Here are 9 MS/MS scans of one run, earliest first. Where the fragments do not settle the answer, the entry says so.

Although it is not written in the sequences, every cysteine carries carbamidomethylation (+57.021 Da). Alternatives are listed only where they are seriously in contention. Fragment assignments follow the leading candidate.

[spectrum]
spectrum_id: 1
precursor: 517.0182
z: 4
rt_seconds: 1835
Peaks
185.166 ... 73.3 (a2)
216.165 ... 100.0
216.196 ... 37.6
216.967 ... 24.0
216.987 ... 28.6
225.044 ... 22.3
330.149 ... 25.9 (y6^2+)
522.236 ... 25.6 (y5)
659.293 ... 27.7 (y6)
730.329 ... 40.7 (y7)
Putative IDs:
#1 LVEIAHQTGATTIAHGCTGK (60%)
Measured neutral mass: 2064.044 Da

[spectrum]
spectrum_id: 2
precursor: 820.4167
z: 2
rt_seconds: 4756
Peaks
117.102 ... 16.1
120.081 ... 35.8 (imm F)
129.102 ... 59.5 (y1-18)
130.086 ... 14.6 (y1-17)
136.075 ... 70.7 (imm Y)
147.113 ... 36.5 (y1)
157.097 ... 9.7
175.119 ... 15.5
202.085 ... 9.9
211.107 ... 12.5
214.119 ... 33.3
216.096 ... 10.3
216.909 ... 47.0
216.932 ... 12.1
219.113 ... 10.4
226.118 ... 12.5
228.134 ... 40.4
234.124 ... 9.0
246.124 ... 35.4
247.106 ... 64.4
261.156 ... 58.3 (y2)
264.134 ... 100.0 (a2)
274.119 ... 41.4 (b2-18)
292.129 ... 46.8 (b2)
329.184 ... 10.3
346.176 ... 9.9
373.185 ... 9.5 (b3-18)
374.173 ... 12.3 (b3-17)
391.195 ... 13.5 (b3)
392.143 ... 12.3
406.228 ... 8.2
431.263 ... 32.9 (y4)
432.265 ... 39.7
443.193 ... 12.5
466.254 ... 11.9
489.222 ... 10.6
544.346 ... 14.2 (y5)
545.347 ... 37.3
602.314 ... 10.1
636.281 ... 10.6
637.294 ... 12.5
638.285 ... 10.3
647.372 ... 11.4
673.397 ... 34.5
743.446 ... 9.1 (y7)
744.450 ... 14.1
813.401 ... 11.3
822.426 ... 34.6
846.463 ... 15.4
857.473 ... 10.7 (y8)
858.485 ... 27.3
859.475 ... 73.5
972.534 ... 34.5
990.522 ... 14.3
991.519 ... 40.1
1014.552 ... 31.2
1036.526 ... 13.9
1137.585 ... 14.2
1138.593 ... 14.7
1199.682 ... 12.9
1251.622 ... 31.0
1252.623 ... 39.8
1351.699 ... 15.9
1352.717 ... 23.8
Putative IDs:
#1 QYVNFMNAQLGINK (99%)
Measured neutral mass: 1638.819 Da; Order not fixed by the main ion series: Q1-Y2, N4-M6, A8-Q9, G11-I12

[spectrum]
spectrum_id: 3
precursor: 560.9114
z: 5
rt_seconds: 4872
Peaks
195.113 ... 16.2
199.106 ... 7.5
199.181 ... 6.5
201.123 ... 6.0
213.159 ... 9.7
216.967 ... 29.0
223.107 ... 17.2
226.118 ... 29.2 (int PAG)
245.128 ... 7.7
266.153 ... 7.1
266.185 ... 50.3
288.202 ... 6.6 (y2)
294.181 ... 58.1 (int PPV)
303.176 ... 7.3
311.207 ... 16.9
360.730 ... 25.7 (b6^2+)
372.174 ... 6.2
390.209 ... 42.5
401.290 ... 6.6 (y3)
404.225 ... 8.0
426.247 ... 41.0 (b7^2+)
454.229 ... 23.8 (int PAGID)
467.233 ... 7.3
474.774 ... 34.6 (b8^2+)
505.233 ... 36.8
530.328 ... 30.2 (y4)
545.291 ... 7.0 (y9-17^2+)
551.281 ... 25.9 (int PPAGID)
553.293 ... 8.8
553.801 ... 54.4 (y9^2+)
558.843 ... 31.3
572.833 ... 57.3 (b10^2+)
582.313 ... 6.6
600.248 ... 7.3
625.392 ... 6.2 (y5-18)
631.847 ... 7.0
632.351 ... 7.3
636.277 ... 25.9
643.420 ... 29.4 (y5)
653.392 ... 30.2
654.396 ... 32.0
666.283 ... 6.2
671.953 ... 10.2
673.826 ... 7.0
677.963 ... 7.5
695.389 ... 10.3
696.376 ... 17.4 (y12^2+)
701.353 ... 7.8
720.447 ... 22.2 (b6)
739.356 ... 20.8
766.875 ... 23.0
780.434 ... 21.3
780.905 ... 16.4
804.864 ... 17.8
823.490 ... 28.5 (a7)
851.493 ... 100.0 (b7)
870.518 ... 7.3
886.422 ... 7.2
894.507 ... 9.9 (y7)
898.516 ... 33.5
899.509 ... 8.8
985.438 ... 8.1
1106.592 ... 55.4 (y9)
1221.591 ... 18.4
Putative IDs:
#1 RLVLTHMPPVPPAGIDPDNHLEILR (90%)
Species: Streptococcus mutans; Measured neutral mass: 2799.521 Da; Order not fixed by the main ion series: R1-H6, P9-V10, P11-A13, G14-D16, P17-D18, N19-H20, L24-R25

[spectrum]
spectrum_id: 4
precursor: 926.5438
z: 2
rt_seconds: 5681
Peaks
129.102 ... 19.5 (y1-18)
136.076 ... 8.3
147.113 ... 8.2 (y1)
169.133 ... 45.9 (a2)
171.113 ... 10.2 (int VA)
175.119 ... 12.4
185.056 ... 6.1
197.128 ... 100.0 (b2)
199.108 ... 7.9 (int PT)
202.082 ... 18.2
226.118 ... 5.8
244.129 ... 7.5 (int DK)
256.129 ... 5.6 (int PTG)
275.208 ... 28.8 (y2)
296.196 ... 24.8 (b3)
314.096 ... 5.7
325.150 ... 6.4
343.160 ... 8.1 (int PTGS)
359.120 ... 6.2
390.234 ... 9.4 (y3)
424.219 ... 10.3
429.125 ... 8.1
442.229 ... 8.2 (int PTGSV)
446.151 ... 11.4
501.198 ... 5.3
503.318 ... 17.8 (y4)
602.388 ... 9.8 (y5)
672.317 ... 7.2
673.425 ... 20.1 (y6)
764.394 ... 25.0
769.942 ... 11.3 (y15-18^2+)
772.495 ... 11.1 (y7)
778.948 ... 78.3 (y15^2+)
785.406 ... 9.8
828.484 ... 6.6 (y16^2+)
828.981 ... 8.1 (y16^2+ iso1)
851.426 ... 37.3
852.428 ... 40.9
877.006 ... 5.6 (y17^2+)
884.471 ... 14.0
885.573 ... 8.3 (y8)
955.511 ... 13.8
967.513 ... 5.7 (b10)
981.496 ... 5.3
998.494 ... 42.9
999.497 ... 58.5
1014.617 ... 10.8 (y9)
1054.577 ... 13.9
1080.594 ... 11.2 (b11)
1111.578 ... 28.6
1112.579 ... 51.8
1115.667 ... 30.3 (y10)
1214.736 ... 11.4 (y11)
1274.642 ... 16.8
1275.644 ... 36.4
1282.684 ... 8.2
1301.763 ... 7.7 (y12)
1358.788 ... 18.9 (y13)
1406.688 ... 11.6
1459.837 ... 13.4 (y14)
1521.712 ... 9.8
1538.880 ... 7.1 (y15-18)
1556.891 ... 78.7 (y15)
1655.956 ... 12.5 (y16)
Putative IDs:
#1 VPVPTGSVTELVAVLDKK (99%)
Species: Streptococcus mutans; Measured neutral mass: 1851.073 Da; Order not fixed by the main ion series: none

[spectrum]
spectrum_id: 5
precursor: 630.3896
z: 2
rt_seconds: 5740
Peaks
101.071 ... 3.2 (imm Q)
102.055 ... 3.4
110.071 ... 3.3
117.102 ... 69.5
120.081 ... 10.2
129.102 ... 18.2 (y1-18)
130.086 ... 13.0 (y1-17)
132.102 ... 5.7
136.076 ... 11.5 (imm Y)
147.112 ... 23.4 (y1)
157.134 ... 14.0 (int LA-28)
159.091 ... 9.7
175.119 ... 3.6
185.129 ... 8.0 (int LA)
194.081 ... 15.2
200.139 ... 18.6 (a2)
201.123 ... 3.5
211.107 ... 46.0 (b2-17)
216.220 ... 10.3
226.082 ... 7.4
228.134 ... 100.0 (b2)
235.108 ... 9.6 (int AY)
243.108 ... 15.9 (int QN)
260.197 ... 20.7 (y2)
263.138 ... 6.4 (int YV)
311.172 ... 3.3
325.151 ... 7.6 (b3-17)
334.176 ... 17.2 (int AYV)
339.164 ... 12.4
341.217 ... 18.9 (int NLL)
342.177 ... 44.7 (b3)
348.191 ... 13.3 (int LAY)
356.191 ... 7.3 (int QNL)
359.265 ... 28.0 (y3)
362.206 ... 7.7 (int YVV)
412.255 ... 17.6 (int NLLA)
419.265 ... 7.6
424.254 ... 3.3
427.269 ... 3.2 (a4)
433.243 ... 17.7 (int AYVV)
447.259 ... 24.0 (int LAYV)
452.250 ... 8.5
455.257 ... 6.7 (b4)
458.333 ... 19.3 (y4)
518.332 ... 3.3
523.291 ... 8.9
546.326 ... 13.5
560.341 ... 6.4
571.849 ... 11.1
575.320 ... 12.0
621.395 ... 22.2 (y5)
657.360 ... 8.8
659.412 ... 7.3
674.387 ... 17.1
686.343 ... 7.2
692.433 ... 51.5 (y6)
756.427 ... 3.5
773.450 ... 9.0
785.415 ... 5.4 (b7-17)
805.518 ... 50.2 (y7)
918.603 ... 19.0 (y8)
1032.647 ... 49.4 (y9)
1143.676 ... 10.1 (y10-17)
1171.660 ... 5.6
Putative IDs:
#1 VQNLLAYVVLK (99%)
Species: Streptococcus mutans; Measured neutral mass: 1258.765 Da; Order not fixed by the main ion series: V1-Q2

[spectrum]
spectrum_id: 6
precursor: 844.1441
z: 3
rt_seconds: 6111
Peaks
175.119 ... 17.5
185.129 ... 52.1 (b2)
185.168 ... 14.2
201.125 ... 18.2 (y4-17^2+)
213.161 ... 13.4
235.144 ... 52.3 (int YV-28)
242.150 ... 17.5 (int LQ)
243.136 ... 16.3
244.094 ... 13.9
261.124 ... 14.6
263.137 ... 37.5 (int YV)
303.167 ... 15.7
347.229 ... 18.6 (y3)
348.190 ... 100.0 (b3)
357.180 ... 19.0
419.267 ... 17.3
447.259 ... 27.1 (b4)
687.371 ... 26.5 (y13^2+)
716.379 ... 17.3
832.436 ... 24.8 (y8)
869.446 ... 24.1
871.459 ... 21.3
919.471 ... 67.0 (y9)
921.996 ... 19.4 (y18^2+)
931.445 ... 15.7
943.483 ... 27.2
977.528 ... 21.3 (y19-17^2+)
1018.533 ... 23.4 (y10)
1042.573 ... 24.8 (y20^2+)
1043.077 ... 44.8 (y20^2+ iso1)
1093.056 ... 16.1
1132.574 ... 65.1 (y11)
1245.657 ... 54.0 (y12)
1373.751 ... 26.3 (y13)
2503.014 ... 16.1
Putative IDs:
#1 ALYVLQDAGLIKLNVSGDELATVK (90%)
Measured neutral mass: 2529.410 Da; Order not fixed by the main ion series: A1-L2, L5-Q6, D7-I11, G17-A21, T22-K24

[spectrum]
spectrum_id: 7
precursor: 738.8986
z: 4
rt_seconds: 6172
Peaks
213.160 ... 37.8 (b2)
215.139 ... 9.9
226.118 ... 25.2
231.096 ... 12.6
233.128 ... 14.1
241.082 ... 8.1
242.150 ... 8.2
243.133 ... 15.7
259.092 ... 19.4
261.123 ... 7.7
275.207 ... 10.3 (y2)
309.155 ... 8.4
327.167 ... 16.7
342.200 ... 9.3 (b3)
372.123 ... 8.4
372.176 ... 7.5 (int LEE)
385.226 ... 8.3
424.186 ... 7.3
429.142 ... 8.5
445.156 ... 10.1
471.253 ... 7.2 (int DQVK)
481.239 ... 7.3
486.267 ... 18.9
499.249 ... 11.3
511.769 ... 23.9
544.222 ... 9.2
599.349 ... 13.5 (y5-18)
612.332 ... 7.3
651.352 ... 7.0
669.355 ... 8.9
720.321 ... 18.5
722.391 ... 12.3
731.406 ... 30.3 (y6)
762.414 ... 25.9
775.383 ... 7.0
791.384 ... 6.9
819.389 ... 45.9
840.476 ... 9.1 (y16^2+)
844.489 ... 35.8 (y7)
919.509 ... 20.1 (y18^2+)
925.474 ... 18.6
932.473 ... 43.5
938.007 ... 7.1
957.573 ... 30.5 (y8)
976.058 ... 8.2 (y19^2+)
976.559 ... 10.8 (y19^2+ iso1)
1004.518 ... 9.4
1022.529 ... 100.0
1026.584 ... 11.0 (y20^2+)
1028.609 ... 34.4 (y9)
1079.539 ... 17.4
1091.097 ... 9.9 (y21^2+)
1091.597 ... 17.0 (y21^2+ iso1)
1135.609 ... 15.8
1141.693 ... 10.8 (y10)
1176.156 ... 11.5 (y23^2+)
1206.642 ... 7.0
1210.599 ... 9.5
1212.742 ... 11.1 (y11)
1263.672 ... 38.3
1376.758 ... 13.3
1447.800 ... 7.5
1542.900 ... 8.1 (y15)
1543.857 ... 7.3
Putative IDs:
#1 VLEEMGLETIGTHGTTAALALLNDQVKK (99%)
Species: Streptococcus mutans; Measured neutral mass: 2951.565 Da; Order not fixed by the main ion series: V1-L2, E4-M5, G6-L7, G11-T12, G14-A17, N23-V26
Looks chimeric with: FKDEEAVIFPQTTAIGALPYYITHTK, 4+, precursor 739.14. Ions: y4 486.267, b6 720.321, y6 762.414, b7 819.389, y7 925.474, b8 932.473, y8 1022.529, b9 1079.539, y9 1135.609, y11 1263.672, y12 1376.758, y13 1447.800

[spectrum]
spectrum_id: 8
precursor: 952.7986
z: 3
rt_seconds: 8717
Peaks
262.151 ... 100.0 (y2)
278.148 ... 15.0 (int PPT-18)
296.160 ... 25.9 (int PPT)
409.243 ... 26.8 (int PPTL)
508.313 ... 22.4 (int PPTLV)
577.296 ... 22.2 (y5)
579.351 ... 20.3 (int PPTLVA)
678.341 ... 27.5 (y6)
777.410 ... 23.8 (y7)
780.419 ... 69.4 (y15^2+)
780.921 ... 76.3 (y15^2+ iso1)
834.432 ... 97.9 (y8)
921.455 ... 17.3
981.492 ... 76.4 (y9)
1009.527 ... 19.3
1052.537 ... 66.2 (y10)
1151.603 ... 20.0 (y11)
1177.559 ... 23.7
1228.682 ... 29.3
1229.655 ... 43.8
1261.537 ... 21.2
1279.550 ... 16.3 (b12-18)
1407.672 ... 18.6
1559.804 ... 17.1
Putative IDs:
#1 DSMSGTFEELTVPPTLVAFGVTTVDSR (90%)
Species: Streptococcus mutans; Measured neutral mass: 2855.374 Da; Order not fixed by the main ion series: D1-V12, P13-L16, T23-D25, S26-R27

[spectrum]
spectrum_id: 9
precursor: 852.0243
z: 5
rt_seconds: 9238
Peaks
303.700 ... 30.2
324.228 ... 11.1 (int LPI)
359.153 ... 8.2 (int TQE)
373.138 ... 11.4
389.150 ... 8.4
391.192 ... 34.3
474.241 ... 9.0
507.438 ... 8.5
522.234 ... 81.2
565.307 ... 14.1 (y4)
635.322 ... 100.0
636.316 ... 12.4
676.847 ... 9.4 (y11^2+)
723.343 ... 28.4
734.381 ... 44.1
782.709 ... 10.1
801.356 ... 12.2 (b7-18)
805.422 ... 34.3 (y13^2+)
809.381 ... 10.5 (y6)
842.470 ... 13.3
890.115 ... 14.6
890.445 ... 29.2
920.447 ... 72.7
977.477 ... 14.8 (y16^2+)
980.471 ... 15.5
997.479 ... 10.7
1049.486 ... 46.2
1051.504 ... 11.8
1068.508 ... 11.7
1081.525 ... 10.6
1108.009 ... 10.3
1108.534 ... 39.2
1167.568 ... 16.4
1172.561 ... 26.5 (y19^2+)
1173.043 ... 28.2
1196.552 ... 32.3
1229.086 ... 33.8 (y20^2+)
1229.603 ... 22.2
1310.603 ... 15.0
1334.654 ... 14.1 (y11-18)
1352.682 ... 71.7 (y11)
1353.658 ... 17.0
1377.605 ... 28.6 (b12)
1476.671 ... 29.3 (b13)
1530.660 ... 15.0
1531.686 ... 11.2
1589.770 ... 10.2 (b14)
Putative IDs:
#1 DFNEEIASVEKDVLPIIENFDTQEKPFSVLEDKFDR (90%)
Species: Streptococcus mutans; Measured neutral mass: 4255.085 Da; Order not fixed by the main ion series: D1-D12, P15-I16, E18-F20, D21-Q23, E24-K25, P26-L30, E31-D32, K33-R36
Looks chimeric with: GEMALGQNPVVAYMTWEGYNFEDAVIMSER, 4+, precursor 852.63. Ions: b4 389.150, y3 391.192, y4 522.234, y6 734.381, y8 920.447, b10 997.479, y9 1049.486, y10 1196.552, y11 1310.603

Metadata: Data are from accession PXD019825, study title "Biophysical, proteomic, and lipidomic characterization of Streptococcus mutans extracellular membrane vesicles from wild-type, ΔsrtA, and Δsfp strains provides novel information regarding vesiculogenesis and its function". The material is from Streptococcus mutans serotype C. Digested with trypsin. Analysis was carried out on Q Exactive HF.